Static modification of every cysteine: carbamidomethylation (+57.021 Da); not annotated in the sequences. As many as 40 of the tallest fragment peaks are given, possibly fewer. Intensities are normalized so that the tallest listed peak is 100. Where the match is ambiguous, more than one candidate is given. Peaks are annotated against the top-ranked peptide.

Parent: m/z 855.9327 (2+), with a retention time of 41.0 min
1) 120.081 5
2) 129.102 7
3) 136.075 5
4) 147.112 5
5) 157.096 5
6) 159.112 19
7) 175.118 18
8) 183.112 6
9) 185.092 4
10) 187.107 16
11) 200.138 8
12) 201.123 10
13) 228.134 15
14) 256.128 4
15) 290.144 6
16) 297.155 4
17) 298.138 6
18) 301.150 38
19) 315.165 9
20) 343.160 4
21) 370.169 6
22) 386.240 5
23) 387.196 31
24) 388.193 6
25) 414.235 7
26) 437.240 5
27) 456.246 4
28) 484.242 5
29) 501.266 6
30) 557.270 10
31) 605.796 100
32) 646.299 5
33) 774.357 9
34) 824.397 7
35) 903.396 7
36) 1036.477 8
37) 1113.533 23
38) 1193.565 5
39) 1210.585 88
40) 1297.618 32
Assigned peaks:
175.118	y1 +R
290.144	y2 +D
387.196	y3 +P
646.299	y5 +CV
774.357	y6 +Q
903.396	y7 +E
1113.533	y9 +PL
557.270	y9^2
1210.585	y10 +P
605.796	y10^2
1297.618	y11 +S
187.107	b2 +SV
301.150	b3 +N
414.235	b4 +L
501.266	b5 +S
370.169	y3-NH3
1193.565	y10-NH3
484.242	b5-NH3
159.112	a2
386.240	a4
157.096	internal SP-CO
183.112	internal LS-H2O
185.092	internal SP
200.138	internal NL-CO
201.123	internal LS
228.134	internal NL
297.155	internal NLS-H2O
315.165	internal NLS
437.240	internal PPLE
Best hit: SVNLSPPLEQCVPDR
P(correct): 99%
Chemical formula: C72H119N21O25S
Theoretical neutral mass: 1709.8407 Da
Intensity explained: 89%
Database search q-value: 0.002
Protein: Prothrombin (F2, P00734)
Residues the ladder does not order: S1-V2, P7-L8, C11-V12

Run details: Sample species: Homo sapiens. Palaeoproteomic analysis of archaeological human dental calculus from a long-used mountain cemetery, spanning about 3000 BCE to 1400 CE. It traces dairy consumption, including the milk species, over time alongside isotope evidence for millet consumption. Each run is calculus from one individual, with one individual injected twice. Conditions of this sample: material: dental calculus; extract: EDTA demineralization, FASP tryptic digest. Digestion of the proteins employed trypsin. Note that the instrument was Q Exactive HF.